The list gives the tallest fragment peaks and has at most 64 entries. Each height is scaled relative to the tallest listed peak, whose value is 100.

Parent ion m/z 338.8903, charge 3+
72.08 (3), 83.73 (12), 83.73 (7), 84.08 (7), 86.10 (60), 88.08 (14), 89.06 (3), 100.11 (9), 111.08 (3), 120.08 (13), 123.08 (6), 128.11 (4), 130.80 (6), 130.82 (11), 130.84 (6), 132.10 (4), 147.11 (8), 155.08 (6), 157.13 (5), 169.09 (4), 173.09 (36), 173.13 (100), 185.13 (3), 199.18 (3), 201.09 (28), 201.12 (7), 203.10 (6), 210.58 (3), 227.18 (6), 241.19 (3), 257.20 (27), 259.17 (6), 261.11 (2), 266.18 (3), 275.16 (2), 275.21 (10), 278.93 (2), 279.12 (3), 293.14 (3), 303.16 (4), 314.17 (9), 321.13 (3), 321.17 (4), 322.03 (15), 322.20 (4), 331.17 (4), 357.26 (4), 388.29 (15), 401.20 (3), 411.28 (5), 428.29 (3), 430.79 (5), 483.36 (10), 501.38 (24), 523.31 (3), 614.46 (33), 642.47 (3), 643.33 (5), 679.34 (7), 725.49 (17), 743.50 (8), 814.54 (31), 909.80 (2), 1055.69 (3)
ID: SLAEILLKK (firm, 99%)
Modifications: none; Chemical formula: C47H87N11O13; Calculated mass: 1013.6485 Da; Matched intensity: 67%; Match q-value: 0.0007
Peak labels:
173.13	a2
86.10	imm(L/I)
173.09	int(AE-CO)
614.46	y5
814.54	y7
201.09	int(AE)
257.20	y2-H2O
501.38	y4
725.49	y6-H2O
388.29	y3
483.36	y4-H2O
275.21	y2
314.17	int(LAE)
743.50	y6
147.11	y1
201.12	b2
84.08	imm(K-NH3)
227.18	int(IL)
157.13	int(LA-CO)
199.18	int(IL-CO)
401.20	b4
185.13	int(LA)

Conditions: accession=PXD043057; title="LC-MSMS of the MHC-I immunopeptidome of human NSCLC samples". The origin of the sample is Homo sapiens. Recorded for this sample: material: lung tumor tissue; clinical group: non-small cell lung carcinoma; extract: MHC class I immunoprecipitation (W6/32), eluted peptides. The experiment did not involve protease digestion of the sample. Acquisition was done on orbitrap.